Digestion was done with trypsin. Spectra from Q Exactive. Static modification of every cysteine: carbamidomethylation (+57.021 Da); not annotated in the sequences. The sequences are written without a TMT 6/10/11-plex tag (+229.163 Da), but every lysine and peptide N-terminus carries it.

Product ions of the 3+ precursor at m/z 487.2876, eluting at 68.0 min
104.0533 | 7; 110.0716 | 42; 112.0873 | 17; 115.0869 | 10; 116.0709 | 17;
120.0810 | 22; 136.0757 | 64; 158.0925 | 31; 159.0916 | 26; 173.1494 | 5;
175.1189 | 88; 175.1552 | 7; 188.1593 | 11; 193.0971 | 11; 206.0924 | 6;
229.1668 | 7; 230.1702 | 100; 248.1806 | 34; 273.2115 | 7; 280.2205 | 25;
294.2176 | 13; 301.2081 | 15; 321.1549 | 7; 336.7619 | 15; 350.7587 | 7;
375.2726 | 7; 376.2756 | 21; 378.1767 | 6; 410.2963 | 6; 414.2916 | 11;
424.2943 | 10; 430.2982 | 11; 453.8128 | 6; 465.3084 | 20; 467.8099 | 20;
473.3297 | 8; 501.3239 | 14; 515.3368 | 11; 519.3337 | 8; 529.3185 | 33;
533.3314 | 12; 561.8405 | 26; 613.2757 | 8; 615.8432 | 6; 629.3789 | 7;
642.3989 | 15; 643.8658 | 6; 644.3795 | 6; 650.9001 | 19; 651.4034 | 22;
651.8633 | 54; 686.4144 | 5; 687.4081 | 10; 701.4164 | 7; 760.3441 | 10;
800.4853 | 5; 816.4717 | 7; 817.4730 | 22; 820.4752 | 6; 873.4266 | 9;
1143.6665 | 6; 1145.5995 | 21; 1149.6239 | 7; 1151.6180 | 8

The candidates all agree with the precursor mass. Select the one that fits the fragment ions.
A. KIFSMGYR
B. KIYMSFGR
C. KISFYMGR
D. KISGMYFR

Which one? A, KIFSMGYR.

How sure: confident
Ions assigned: 230.1702 = cleaved tag, 175.1189 = y(1)+, 136.0757 = immonium Y, 158.0925 = y(1)-NH3+, 561.8405 = b(6)++, 120.0810 = immonium F, 467.8099 = b(4)++, 112.0873 = immonium R-NH3, 294.2176 = b(1)++, 533.3314 = b(5)++, 424.2943 = b(3)++, 760.3441 = y(6)+, 873.4266 = y(7)+, 613.2757 = y(5)+, 350.7587 = b(2)++, 321.1549 = y(2)-NH3+, 104.0533 = immonium M, 378.1767 = y(3)-NH3+